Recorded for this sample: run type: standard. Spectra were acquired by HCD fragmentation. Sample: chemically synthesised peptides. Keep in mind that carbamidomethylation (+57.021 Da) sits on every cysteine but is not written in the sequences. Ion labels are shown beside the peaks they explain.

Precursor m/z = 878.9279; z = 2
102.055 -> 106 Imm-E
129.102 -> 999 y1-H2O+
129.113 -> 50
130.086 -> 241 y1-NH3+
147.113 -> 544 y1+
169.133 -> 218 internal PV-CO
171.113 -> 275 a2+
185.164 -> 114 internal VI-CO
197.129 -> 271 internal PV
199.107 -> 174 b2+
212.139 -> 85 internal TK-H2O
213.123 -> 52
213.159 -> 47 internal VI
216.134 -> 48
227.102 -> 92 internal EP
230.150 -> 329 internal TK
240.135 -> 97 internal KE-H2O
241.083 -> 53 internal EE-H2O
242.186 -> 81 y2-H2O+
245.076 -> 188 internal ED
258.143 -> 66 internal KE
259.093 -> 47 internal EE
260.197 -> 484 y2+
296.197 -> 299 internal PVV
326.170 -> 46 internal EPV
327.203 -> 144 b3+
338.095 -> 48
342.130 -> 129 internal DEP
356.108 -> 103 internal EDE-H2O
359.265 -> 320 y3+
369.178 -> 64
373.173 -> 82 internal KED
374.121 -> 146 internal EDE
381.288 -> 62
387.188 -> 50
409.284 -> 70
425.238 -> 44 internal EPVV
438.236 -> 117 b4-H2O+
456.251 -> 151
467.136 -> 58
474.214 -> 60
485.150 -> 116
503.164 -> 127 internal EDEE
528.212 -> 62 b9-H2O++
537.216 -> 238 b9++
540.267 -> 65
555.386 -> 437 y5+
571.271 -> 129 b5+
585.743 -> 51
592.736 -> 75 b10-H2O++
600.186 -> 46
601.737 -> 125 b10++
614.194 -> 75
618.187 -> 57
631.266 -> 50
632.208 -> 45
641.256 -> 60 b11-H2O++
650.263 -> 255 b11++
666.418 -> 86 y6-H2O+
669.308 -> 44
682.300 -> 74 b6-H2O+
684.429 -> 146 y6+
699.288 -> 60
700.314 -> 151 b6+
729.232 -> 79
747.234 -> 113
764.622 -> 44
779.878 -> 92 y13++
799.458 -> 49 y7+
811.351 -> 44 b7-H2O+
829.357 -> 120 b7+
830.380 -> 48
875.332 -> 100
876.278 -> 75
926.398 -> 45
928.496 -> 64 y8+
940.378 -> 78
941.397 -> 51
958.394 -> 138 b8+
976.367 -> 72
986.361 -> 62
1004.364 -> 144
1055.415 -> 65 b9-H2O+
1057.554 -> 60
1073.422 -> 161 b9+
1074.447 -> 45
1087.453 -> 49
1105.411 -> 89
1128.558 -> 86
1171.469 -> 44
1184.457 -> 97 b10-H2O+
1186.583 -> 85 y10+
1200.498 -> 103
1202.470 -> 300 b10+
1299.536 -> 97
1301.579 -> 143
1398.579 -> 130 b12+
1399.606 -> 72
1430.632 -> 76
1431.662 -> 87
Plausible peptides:
* PTKEDEEEDEPVVIK (prob. 0.99)
Molecular formula: C75H121N17O31; Theoretical neutral mass: 1755.8414 Da; Error: -0.1 ppm; Share of listed intensity explained: 74%; Observed mass: 1755.841 Da; Order taken from the database: P1-T2, E4-D5